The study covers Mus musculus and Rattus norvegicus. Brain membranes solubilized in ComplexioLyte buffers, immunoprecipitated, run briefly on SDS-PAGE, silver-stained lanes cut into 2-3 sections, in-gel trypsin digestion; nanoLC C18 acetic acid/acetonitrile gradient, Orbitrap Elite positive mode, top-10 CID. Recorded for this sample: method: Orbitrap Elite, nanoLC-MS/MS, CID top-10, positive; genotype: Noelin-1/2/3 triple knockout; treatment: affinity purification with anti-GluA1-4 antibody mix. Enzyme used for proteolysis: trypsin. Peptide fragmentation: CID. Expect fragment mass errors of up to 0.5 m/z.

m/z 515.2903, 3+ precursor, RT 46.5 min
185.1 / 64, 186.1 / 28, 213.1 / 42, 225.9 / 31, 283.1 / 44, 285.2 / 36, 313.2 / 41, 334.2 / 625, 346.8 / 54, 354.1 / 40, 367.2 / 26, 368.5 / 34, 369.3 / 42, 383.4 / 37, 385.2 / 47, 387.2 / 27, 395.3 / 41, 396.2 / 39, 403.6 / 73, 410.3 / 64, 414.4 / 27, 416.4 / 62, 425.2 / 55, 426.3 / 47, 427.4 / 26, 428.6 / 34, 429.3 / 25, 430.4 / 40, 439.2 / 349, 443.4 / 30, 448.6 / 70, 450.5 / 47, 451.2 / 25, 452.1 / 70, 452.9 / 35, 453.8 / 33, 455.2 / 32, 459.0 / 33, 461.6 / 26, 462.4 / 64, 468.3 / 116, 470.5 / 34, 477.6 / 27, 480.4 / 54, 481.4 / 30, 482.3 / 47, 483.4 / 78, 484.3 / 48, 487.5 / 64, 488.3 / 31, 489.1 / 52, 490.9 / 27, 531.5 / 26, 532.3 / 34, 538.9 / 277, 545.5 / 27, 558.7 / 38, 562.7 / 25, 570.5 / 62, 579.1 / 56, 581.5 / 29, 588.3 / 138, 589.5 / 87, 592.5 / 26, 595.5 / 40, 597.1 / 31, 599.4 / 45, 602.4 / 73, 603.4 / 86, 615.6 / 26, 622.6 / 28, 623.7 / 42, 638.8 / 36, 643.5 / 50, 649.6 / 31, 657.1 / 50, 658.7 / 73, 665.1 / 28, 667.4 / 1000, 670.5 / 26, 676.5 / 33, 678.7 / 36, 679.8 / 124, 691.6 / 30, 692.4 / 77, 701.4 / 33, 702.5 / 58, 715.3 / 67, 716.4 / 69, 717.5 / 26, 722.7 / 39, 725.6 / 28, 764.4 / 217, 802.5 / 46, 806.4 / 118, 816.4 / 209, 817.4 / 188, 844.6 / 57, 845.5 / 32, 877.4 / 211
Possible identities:
1. GGAPGQAPGALPGPGLVK | secure, 99%
Molecular formula: C69H114N20O20 | Theoretical neutral mass: 1542.8518 Da | Precursor error: -1.8 ppm | Explained intensity: 40% | Bond coverage: 5 of 17 | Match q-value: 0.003 | Protein's organism: Mus musculus
Annotated peaks: 667.4 y7; 334.2 y7^2; 538.9 y12^2; 679.8 y15^2; 283.1 b4; 468.3 b6; 764.4 b10; 877.4 b11; 439.2 b11^2